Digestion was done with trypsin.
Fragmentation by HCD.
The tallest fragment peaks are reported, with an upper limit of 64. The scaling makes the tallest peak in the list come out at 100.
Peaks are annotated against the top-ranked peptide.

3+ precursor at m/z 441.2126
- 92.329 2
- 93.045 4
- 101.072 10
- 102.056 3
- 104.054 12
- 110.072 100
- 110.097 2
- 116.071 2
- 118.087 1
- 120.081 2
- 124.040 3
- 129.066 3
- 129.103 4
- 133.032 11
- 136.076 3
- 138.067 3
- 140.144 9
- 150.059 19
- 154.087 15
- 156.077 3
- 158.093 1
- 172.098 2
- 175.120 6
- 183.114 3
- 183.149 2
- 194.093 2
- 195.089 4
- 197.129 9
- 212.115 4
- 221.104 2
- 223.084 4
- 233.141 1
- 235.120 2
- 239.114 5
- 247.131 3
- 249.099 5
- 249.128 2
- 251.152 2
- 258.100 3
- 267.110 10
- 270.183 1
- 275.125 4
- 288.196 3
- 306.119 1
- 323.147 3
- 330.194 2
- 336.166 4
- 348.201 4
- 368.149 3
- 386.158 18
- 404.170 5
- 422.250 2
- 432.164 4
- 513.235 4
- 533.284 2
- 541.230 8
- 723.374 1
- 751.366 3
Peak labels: 150.059 y1+ +M; 249.128 y2+ +V; 267.110 b2+ +HE; 404.170 b3+ +H; 541.230 b4+ +H; 751.366 b6+ +PL; 249.099 b2-H2O+; 386.158 b3-H2O+; 239.114 a2+; 513.235 a4+; 723.374 a6+; 195.089 internal-HG; 235.120 internal-HP; 247.131 internal-HH-CO; 251.152 internal-LH; 275.125 internal-HH; 323.147 internal-HGQ; 533.284 internal-PLHGQ; 101.072 imm. Q; 102.056 imm. E; 104.054 imm. M; 110.072 imm. H
Peptide candidates:
  HEHHPLHGQVM | 99%
Mods: none
Theoretical neutral mass: 1320.6146 Da
Mass error: +1.1 ppm
Observed mass: 1320.616 Da
Peptide ends: one end was not made by the enzyme